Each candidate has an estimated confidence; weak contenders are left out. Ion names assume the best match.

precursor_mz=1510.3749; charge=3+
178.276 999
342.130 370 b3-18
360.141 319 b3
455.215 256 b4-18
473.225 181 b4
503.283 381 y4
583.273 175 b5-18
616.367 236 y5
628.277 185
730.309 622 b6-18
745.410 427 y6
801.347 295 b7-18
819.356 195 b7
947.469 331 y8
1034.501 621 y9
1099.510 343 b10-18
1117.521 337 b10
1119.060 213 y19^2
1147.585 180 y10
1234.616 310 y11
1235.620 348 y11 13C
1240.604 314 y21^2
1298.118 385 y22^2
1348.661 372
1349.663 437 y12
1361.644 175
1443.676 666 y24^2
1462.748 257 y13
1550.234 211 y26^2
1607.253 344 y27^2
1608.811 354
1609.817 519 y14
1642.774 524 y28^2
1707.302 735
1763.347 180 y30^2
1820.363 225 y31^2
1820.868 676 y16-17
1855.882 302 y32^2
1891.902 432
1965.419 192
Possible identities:
- ETELQM(+15.99)AANLQANNVYQDNERDQEVFLN(+0.98)SLSSDEINELK (45%)
- ETELQM(+15.99)AANLQANNVYQDN(+0.98)ERDQEVFLNSLSSDEINELK (20%)
- ETELQM(+15.99)AANLQANNVYQDNERDQ(+0.98)EVFLNSLSSDEINELK (20%)
Positional isomers that this scan does not fully resolve.
Protein match: DNA replication licensing factor MCM6 (MCM6, P53091) | Position in protein: 479-517 | Organism: Saccharomyces cerevisiae | Neutral mass: 4528.103 Da

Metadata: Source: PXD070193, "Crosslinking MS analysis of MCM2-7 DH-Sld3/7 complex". The biological material was derived from Saccharomyces cerevisiae. Enzyme: trypsin. Spectrometer: Orbitrap Fusion Lumos.